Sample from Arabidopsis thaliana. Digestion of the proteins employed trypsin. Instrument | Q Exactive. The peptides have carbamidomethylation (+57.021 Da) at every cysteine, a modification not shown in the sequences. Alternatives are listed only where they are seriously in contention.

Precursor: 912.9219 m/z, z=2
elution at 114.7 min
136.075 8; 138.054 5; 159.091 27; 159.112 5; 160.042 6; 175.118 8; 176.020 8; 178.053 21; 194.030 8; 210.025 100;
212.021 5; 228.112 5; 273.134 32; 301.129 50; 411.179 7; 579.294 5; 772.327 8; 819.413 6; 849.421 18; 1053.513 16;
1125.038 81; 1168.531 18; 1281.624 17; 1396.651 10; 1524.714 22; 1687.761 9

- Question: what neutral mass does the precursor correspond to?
  1823.829 Da, where the mass equals 2 times (m/z − 1.00728).

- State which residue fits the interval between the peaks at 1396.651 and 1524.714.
  Observed difference: 128.063. Matching residue: glutamine (Q). Residue mass: 128.059.

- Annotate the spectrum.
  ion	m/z
b(2)	301.129
a(2)	273.134
y(13)	1524.714
y(10)	1168.531
y(11)	1281.624
y(9)	1053.513
y(12)	1396.651
y(14)	1687.761
b(6)	772.327
immonium Y	136.075
y(1)	175.118
b(3)-H2O	411.179
y(7)	819.413

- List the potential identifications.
  HYQDLDFSNVLSCAR
Conf.: secure
Other contenders: none close

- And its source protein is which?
  COBRA-like protein 7 (COBL7, Q8GZ17), residues 287 to 301; the same sequence is also encoded elsewhere (other genes: 4).

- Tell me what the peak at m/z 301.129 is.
  Ion b(2) is the peak at m/z 301.129: the first 2 residues (HY), charge 1+.

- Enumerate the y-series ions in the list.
  y1, y7, y9, y10, y11, y12, y13 and y14.